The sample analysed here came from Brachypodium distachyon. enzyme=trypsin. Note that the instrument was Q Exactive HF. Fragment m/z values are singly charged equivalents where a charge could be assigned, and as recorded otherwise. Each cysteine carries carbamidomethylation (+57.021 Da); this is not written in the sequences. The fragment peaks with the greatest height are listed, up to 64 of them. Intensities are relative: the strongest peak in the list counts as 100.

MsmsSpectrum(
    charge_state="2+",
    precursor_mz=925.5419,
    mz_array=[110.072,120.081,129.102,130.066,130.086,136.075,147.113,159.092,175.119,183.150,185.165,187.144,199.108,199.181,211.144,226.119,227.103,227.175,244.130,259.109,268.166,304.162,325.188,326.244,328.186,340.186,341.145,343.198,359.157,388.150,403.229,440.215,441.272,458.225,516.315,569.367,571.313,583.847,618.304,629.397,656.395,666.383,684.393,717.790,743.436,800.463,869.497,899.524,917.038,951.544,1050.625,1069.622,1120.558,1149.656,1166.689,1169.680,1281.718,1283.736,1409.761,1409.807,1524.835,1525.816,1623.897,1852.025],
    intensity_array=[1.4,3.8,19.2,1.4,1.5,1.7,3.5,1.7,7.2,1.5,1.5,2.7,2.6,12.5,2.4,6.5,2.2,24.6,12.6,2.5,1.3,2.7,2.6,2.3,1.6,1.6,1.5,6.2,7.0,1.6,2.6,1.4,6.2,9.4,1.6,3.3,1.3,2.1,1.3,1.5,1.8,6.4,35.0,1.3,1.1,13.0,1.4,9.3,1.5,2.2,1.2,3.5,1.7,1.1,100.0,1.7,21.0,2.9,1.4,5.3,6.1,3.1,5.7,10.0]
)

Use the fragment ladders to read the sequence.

The 2+ precursor at m/z 925.5419 corresponds to a neutral mass of 1849.069 Da.

y series read C-terminus first; origin at water plus a proton (19.018):
y1 175.119: +156.101 = R
y2 304.162: +129.043 = E
y3 403.229: +99.067 = V
y4 516.315: +113.086 = L/I
y5 629.397: +113.082 = L/I
y6 743.436: +114.039 = N
y7 800.463: +57.027 = G
y8 899.524: +99.061 = V
y 1166.689: +267.165 = an unread stretch
y 1281.718: +115.029 = D
y 1409.807: +128.089 = K
y 1524.835: +115.028 = D
y 1623.897: +99.062 = V
MH+ exceeds the last y ion by 226.18, corresponding to perhaps L/I + L/I

b series | from N-terminus | start H+ (1.007):
b2 227.175: +226.168 = perhaps L/I + L/I
b3 326.244: +99.069 = V
b4 441.272: +115.028 = D
b5 569.367: +128.095 = K
b6 684.393: +115.026 = D
b 951.544: +267.151 = an unread stretch
b 1050.625: +99.081 = V

From these steps alone: (226.168 Da)VDKD(267.151 Da)VGNLLVER. Any L could be I.

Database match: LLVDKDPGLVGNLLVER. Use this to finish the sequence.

226.168 = LL (calculated 226.168)
267.151 = PGL (calculated 267.158)
Whole peptide: calculated 1849.067 Da, measured 1849.069.

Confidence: 99%
Fragment ions:
mz,ion
175.119,y1
199.181,a2
227.175,b2
244.130,internal-DK
268.166,internal-PGL
304.162,y2
326.244,b3
328.186,internal-LVD
343.198,internal-VDK
359.157,internal-DKD
403.229,y3
441.272,b4
458.225,internal-VDKD
516.315,y4
569.367,b5
583.847,y11++
629.397,y5
656.395,a6
666.383,b6-H2O
684.393,b6
743.436,y6
800.463,y7
899.524,y8
917.038,precursor-NH3++
951.544,b9
1050.625,b10
1149.656,y11-NH3
1166.689,y11
1281.718,y12
1409.807,y13
1524.835,y14
1623.897,y15